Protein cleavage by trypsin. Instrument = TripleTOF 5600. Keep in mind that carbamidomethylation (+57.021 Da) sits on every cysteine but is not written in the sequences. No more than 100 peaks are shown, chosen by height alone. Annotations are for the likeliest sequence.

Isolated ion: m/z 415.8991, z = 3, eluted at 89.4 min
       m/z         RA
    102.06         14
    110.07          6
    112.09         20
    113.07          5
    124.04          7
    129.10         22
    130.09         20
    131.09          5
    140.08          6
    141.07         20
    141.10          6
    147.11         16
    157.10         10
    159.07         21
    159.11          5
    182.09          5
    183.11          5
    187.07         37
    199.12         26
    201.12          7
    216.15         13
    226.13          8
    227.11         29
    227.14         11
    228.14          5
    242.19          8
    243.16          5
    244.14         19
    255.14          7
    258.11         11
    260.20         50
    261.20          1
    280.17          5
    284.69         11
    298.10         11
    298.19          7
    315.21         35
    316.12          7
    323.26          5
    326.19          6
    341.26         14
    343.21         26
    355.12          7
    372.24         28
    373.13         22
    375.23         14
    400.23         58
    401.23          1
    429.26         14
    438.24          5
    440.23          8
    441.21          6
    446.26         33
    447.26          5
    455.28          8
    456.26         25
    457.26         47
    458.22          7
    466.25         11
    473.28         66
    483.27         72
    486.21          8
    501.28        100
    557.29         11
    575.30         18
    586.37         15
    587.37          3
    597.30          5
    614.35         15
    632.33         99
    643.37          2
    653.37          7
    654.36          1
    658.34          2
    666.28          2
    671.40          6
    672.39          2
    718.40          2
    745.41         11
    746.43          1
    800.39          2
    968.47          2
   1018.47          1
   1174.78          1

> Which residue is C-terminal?
Lysine (K)

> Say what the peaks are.
y(1) = 147.11, y(2) = 260.20, y(3) = 375.23, y(4) = 446.26, y(5) = 575.30, y(6) = 632.33, y(7) = 745.41, b(2) = 244.14, b(3) = 343.21, b(4) = 400.23, b(5) = 501.28, y(1)-18 = 129.10, y(1)-17 = 130.09, y(2)-18 = 242.19, y(5)-18 = 557.29, b(2)-18 = 226.13, b(2)-17 = 227.11, b(3)-17 = 326.19, b(5)-18 = 483.27, b(7)-18 = 653.37, b(7)-17 = 654.36, b(10)-18 = 968.47, a(2) = 216.15, a(3) = 315.21, a(4) = 372.24, a(5) = 473.28, internal GT-18 = 141.07, internal GT = 159.07, internal GE = 187.07, internal GEA = 258.11, internal GEAD = 373.13, immonium E = 102.06, immonium R-17 = 112.09, y(2) 13C = 261.20, b(4) 13C = 401.23, y(4) 13C = 447.26

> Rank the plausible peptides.
RSVGTLGEADLK
Assignment confidence: 0.99